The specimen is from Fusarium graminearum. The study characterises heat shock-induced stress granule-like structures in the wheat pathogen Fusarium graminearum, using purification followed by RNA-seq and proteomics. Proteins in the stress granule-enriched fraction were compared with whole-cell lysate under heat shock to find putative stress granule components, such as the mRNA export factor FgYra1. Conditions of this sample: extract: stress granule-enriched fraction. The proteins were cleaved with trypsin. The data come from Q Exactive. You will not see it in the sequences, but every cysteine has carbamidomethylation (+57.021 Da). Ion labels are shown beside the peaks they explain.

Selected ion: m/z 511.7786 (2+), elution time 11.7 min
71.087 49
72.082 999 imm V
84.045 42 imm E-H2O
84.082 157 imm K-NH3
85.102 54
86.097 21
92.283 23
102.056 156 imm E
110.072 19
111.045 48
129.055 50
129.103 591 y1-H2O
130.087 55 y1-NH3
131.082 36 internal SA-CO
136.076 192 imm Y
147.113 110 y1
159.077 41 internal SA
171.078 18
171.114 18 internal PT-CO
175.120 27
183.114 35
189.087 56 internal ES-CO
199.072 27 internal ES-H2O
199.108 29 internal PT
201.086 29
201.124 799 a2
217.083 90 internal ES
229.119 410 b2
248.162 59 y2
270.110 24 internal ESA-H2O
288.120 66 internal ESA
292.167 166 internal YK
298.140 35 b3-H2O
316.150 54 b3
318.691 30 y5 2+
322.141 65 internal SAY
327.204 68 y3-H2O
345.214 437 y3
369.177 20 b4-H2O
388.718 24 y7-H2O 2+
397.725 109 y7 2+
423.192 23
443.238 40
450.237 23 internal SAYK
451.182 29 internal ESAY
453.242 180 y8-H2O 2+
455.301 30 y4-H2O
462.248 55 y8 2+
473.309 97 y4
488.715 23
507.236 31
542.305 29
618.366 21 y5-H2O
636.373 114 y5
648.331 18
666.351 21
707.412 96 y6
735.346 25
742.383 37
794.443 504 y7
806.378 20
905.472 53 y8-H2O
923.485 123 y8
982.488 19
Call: VESAYKPTK
ID confidence: 0.99
Monoisotopic mass: 1021.5444 Da
Precursor error: -1.7 ppm
Matched intensity: 90%
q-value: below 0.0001
Neutral mass: 1021.543 Da
Residues the ladder does not order: none